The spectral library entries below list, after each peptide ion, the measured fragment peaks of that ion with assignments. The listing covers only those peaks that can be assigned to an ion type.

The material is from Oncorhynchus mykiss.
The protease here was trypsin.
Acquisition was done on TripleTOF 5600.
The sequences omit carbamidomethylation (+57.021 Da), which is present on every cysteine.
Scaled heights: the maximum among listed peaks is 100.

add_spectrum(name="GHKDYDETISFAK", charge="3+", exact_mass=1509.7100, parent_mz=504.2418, ms2={218.147: (26, "y2"), 358.660: (10, "b6(2+)"), 365.215: (18, "y3"), 423.180: (11, "b7(2+)"), 452.252: (100, "y4"), 464.695: (10, "b8-H2O(2+)"), 473.689: (12, "b8(2+)"), 522.219: (14, "internal KDYD"), 565.340: (72, "y5"), 601.284: (20, "b5"), 666.381: (66, "y6"), 777.426: (10, "y7-H2O"), 795.418: (21, "y7"), 817.341: (12, "a7"), 845.338: (14, "b7"), 910.438: (8, "y8"), 928.375: (16, "b8-H2O"), 946.372: (6, "b8"), 1073.506: (4, "y9"), 1128.514: (4, "b10-H2O")})
Conf.: near certain, 99%